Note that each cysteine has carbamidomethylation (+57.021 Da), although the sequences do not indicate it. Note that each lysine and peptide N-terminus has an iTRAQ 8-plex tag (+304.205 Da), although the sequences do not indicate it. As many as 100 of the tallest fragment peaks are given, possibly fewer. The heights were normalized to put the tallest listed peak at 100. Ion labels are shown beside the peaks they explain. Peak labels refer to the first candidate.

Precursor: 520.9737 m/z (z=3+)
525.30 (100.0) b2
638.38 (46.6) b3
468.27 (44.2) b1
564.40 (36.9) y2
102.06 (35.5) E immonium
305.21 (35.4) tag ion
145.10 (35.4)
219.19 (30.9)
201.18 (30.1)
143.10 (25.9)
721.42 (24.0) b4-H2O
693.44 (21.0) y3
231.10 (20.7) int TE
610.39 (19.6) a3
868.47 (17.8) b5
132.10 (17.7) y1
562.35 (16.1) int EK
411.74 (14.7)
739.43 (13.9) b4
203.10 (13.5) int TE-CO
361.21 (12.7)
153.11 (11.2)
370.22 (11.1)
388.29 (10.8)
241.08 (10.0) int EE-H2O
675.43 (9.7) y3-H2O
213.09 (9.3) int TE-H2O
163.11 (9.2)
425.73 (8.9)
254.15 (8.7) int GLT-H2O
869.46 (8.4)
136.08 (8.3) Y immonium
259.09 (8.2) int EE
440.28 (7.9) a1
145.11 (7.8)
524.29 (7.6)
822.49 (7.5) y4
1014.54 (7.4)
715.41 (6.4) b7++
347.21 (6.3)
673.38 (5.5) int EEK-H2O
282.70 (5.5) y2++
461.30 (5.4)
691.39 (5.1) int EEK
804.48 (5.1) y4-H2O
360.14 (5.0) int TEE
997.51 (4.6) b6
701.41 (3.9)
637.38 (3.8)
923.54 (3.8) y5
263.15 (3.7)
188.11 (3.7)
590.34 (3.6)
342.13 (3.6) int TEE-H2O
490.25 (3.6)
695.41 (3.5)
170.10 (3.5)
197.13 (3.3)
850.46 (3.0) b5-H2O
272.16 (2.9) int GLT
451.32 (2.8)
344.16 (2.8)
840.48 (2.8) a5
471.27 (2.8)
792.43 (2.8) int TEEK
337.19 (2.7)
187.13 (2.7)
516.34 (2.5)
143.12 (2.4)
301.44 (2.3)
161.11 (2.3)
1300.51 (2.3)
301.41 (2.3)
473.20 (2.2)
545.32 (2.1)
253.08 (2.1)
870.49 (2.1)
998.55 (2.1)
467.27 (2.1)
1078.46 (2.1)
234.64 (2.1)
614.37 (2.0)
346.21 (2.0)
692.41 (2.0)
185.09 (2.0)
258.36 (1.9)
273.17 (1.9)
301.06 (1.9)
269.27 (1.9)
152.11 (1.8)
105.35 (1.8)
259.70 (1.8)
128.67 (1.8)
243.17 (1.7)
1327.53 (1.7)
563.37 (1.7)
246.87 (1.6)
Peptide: YGLTEEKL (secure)
Modifications: only the fixed ones
Elemental formula: C57[13C]14H117N15[15N]2O21
Theoretical neutral mass: 1559.9020 Da
Explained intensity: 63%
Backbone bonds with an ion: 7 of 7
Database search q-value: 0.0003
Stretches of unproven order: none

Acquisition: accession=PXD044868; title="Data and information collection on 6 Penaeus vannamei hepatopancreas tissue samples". In terms of species, the sample is from Penaeus vannamei. Sample details: material: hepatopancreas; treatment: white spot syndrome virus infection; time: 12 h post infection. The digest was prepared with trypsin. The peptides were measured on Q Exactive HF.